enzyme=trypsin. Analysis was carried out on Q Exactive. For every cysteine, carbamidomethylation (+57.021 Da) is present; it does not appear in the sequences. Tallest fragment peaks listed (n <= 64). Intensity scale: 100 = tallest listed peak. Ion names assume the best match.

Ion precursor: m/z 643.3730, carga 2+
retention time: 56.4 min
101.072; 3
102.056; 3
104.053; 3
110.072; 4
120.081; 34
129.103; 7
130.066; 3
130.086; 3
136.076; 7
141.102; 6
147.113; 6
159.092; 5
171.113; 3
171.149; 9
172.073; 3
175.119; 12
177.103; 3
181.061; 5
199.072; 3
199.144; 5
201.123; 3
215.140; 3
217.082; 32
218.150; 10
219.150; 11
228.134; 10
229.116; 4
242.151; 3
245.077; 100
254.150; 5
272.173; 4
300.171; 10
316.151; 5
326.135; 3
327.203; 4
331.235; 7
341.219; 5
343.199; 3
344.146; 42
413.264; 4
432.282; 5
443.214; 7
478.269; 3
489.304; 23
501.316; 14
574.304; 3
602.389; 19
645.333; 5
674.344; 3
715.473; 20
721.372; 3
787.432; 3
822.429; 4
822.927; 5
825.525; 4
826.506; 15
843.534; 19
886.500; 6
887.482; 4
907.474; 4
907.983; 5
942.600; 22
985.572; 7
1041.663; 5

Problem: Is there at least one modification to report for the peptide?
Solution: No modifications to list.

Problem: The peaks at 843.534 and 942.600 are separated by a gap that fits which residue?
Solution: The gap equals 99.066 and corresponds to valine (V), which has a residue mass of 99.068.

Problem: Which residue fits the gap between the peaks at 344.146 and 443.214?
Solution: Taking the difference yields 99.068, in agreement with valine (V), residue mass 99.068.

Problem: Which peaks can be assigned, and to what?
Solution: y1+ +K = 147.113, y2+ +A = 218.150, y3+ +I = 331.235, y4+ +T = 432.282, y5+ +G = 489.304, y6+ +I = 602.389, y7+ +L = 715.473, y8+ +Q = 843.534, y9+ +V = 942.600, y10+ +V = 1041.663, b2+ +DE = 245.077, b3+ +V = 344.146, b4+ +V = 443.214, y1-H2O+ = 129.103, y1-NH3+ = 130.086, y2-NH3+ = 201.123, y8-H2O+ = 825.525, y8-NH3+ = 826.506, y8-H2O++ = 413.264, b3-H2O+ = 326.135, a2+ = 217.082, a3+ = 316.151, internal-IG = 171.113, internal-VV-CO = 171.149, internal-VV = 199.144, internal-TI = 215.140, internal-VQ = 228.134, internal-QL = 242.151, internal-VVQ = 327.203, internal-VQL = 341.219, internal-GTIA = 343.199, imm. Q = 101.072, imm. E = 102.056

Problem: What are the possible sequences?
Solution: DEVVQLIGTIAK
Probability: 0.99
Competing matches: none
Another precursor seems to contribute: LWVVIDEAALR, charge 2, m/z 642.87; its peaks: y1+ = 175.119, b2+ = 300.171, y6+ = 674.344, y7+ = 787.432, y8+ = 886.500, y9+ = 985.572